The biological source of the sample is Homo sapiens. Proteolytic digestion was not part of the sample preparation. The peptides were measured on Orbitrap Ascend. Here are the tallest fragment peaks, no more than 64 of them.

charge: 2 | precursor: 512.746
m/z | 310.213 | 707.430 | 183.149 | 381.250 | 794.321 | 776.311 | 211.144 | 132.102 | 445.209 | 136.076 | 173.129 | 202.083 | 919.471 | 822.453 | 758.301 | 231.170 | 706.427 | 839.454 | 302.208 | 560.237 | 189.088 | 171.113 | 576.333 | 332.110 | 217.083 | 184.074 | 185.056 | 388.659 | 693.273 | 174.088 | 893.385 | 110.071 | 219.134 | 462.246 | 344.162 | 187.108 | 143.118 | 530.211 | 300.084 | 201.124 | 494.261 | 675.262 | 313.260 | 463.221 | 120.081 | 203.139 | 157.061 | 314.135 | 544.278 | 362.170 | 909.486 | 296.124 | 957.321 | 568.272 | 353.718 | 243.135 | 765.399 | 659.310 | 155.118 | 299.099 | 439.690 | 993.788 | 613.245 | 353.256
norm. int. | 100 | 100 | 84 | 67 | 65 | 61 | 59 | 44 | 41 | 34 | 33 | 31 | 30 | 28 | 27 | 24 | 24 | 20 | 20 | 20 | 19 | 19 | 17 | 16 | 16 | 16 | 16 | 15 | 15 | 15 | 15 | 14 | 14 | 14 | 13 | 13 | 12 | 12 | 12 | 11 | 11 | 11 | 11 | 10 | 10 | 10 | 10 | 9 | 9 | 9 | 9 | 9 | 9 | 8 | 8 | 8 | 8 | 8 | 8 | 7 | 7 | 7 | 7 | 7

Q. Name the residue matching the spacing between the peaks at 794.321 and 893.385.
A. A gap of 99.064 fits valine (V), residue mass 99.068.

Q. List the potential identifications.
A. SEDPTYTVL, probability 99%

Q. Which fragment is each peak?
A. 132.102 = y1, 136.076 = imm. Y, 189.088 = a2, 217.083 = b2, 231.170 = y2, 296.124 = internal DPT-H2O, 314.135 = internal DPT, 332.110 = b3, 344.162 = internal PTY-H2O, 362.170 = internal PTY, 463.221 = internal PTYT, 530.211 = b5, 675.262 = b6-H2O, 693.273 = b6, 776.311 = b7-H2O, 794.321 = b7, 893.385 = b8